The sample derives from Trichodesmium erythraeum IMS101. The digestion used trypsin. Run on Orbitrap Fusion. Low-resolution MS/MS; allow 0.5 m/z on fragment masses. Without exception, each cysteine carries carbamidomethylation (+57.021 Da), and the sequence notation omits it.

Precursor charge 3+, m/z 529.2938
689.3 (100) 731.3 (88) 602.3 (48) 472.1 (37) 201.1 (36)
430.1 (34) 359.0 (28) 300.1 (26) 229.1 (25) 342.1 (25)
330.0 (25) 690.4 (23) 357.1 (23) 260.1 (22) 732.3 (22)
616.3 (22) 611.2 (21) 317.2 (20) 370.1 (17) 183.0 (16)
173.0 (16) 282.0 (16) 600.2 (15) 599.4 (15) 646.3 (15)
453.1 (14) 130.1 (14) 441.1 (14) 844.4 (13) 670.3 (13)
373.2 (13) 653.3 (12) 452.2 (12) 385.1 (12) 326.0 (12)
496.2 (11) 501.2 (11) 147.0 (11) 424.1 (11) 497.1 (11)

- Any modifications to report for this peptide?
  Nope.

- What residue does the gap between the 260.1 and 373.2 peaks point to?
  The residue mass of leucine or isoleucine (L/I) is 113.1, which matches the gap of 113.1.

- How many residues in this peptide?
  The peptide has 14 residues.

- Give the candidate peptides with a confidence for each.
  EAVITDLLDQDLIK
Posterior probability: 99%

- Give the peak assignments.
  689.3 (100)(?) 731.3 (88)(y6) 602.3 (48)(?) 472.1 (37)(?) 201.1 (36)(b2)
430.1 (34)(?) 359.0 (28)(?) 300.1 (26)(b3) 229.1 (25)(?) 342.1 (25)(?)
330.0 (25)(?) 690.4 (23)(?) 357.1 (23)(?) 260.1 (22)(y2) 732.3 (22)(y6 iso1)
616.3 (22)(y5) 611.2 (21)(b6-H2O) 317.2 (20)(?) 370.1 (17)(?) 183.0 (16)(b2-H2O)
173.0 (16)(a2) 282.0 (16)(b3-H2O) 600.2 (15)(?) 599.4 (15)(?) 646.3 (15)(?)
453.1 (14)(?) 130.1 (14)(?) 441.1 (14)(?) 844.4 (13)(y7) 670.3 (13)(?)
373.2 (13)(y3) 653.3 (12)(?) 452.2 (12)(?) 385.1 (12)(a4) 326.0 (12)(?)
496.2 (11)(b5-H2O) 501.2 (11)(?) 147.0 (11)(y1) 424.1 (11)(?) 497.1 (11)(?)

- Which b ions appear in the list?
  b2 and b3.

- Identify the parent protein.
  Uncharacterized protein (Tery_0151, Q11A28), residues 106 to 119.

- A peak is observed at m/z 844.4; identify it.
  The ion y7 gives the peak at m/z 844.4; it corresponds to the last 7 residues (LDQDLIK), charge 1+.

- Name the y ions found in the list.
  y1, y2, y3, y5, y6 and y7.